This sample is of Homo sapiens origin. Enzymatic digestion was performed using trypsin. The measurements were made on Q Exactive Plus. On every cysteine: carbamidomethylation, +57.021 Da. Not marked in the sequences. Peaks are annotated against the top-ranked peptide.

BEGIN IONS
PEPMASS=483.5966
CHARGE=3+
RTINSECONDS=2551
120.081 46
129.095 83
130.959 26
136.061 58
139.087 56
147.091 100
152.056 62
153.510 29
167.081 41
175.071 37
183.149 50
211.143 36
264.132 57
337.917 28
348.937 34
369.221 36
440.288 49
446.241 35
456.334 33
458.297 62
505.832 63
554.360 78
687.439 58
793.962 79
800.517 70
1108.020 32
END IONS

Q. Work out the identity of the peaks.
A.
554.36  y10++
800.52  y7
505.83  y9++
458.30  y4
687.44  y6
440.29  y4-H2O
175.07  b2

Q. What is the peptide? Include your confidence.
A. SSS(ph)PPILTKPTLK, probability 0.85; S(ph)SSPPILTKPTLK, probability 0.05